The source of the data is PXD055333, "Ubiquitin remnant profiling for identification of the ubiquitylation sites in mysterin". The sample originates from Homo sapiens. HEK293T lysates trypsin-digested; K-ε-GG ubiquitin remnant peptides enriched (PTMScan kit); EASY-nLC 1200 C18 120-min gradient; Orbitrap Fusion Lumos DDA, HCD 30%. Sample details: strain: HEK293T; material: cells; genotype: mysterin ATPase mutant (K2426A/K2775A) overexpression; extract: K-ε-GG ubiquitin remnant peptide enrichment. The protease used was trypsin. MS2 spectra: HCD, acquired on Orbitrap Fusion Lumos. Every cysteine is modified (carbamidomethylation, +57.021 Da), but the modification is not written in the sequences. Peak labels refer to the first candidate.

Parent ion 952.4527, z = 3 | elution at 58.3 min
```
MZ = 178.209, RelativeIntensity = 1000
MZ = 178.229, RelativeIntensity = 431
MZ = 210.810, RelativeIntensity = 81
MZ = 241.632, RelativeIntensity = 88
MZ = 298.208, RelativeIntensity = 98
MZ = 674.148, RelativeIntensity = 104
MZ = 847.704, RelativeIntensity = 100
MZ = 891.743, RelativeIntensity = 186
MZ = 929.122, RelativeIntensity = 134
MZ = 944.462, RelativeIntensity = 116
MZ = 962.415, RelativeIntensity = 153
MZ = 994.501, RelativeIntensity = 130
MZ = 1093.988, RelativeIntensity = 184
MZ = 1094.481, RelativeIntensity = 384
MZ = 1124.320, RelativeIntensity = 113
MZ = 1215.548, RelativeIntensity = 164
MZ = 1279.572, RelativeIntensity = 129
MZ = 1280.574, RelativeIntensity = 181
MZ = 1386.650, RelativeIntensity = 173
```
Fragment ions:
* 962.42 = y_7
* 1386.65 = y_11
* 1093.99 = y_17++
* 1279.57 = y_19++
* 1094.48 = y_17++ isotope
Candidate: AIIEK(gg)YQQEDHPDIVTCPEHYR 60%